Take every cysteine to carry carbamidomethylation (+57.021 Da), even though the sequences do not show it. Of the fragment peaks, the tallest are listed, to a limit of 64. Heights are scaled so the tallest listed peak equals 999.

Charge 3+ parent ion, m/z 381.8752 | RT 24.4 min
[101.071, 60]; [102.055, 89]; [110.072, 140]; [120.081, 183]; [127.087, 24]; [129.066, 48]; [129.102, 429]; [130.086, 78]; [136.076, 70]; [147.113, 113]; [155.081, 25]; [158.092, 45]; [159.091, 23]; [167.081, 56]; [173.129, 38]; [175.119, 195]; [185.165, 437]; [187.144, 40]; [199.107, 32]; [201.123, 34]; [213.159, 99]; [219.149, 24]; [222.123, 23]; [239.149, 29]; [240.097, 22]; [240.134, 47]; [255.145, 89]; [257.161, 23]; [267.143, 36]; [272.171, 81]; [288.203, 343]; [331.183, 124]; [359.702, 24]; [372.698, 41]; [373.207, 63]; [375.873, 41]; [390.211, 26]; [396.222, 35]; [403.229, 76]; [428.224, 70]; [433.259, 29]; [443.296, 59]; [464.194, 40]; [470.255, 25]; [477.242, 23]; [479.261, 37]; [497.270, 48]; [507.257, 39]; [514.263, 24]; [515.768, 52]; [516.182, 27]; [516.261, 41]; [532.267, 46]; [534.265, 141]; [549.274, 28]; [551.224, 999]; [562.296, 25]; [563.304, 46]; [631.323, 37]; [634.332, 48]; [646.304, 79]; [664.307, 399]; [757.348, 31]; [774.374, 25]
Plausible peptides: {"LKQQNEDLR": "99%"}
Modifications: none
Monoisotopic mass: 1142.6044 Da
Precursor error: -0.5 ppm
Source protein: Alpha-(1,6)-fucosyltransferase (Fut8, Q9WTS2)
Taxon: Mus musculus
Order not fixed by the main ion series: K2-Q3, Q4-N5
Interpreted peaks:
  175.119 y1
  288.203 y2
  403.229 y3
  532.267 y4
  774.374 y6
  515.768 y8^2+
  158.092 y1-NH3
  514.263 y4-H2O
  757.348 y6-NH3
  507.257 y8-NH3^2+
  375.873 prec-H2O^3+
  101.071 immonium Q
  102.055 immonium E

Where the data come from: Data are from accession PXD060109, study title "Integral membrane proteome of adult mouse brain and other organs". The sample originates from Mus musculus. Recorded for this sample: genotype: wild type; material: intestine; extract: integral membrane fraction (carbonate-extracted); time: adult. Protease for the digest: trypsin.